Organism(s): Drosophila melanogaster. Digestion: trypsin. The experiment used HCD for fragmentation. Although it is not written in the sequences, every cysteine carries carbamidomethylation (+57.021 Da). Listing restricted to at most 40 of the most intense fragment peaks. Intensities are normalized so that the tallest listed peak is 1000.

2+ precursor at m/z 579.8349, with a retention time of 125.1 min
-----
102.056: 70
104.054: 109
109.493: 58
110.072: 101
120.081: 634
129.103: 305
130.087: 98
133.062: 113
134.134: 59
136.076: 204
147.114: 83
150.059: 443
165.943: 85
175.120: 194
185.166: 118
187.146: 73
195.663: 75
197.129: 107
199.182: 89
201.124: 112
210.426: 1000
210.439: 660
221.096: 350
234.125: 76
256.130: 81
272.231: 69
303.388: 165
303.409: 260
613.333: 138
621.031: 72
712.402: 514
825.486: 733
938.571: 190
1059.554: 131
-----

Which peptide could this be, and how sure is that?
* KGENLAVLIAM 99%

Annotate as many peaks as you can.
150.059 y1 | 221.096 y2 | 613.333 b6 | 712.402 b7 | 825.486 b8 | 938.571 b9 | 102.056 immonium E | 104.054 immonium M

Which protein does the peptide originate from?
GM14617p (Mccc1, Q9V9T5), residues 647 to 657.

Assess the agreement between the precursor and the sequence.
Since the calculated m/z is 579.8312, the error works out to +6.4 ppm.

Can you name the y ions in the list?
y1 and y2.